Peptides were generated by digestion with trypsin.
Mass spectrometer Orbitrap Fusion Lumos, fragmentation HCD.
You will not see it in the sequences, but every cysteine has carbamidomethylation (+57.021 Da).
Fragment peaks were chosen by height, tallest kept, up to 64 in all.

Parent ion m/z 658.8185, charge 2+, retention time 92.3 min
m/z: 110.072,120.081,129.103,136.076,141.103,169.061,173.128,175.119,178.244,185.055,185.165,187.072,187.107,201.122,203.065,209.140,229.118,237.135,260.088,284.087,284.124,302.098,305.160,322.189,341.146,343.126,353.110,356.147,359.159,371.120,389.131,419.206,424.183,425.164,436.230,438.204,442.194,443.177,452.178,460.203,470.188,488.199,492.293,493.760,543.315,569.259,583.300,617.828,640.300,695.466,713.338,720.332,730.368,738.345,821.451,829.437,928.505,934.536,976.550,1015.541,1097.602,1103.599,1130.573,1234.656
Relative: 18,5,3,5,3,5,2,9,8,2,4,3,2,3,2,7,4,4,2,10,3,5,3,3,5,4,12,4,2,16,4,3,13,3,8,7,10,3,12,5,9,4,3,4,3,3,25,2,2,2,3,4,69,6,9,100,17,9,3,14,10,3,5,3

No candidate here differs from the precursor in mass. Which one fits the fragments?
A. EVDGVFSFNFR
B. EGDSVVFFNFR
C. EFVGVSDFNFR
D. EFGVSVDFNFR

Answer: B (EGDSVVFFNFR).

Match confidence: high, 99%
Peak labels:
m/z 120.081: imm(F)
m/z 169.061: b2-18
m/z 175.119: y1
m/z 185.055: DS-18 internal
m/z 187.072: b2
m/z 187.107: SV internal
m/z 203.065: DS internal
m/z 260.088: GDS internal
m/z 284.087: b3-18
m/z 302.098: b3
m/z 305.160: y2-17
m/z 322.189: y2
m/z 359.159: GDSV internal
m/z 371.120: b4-18
m/z 389.131: b4
m/z 419.206: y3-17
m/z 436.230: y3
m/z 460.203: a5
m/z 470.188: b5-18
m/z 488.199: b5
m/z 569.259: b6-18
m/z 583.300: y4
m/z 713.338: y5-17
m/z 730.368: y5
m/z 829.437: y6
m/z 928.505: y7
m/z 1015.541: y8
m/z 1130.573: y9
Probably mixed in: HVDADSLHYLSLEGLFR, charge 3, m/z 658.00; its peaks: b2 237.135, y4 492.293, b7 738.345, y7 821.451, y8 934.536, y9 1097.602, y10 1234.656